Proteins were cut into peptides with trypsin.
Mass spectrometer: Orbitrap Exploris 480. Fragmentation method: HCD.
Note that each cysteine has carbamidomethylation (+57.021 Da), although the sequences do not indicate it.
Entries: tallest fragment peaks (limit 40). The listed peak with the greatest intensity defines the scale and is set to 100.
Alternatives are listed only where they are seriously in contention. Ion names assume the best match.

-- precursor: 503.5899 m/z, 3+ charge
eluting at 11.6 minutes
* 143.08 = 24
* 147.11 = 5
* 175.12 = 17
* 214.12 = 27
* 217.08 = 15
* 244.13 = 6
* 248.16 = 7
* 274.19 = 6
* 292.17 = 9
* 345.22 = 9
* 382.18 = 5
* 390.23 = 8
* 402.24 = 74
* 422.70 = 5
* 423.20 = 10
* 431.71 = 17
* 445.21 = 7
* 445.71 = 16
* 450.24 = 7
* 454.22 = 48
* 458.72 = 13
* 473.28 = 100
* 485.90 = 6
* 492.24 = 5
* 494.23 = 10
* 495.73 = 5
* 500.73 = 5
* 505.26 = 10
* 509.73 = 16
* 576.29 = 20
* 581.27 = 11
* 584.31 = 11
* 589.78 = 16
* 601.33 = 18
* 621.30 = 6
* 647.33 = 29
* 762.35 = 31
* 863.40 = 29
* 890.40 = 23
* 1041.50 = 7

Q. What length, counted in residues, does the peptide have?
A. 16 residues long.

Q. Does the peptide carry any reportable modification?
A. No.

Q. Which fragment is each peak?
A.
- 175.12: y1 +R
- 274.19: y2 +V
- 345.22: y3 +A
- 402.24: y4 +G
- 473.28: y5 +A
- 601.33: y6 +Q
- 214.12: b2 +VN
- 450.24: b4 +VH
- 621.30: b7 +GGG
- 584.31: y6-17
- 1041.50: y12-18
- 589.78: y13-18(2+)
- 890.40: b10-18
- 445.71: b10-18(2+)
- 509.73: b11-18(2+)

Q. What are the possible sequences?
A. VNVHGGGETGQAGAVR (0.99)

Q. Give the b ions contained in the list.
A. b2, b4 and b7.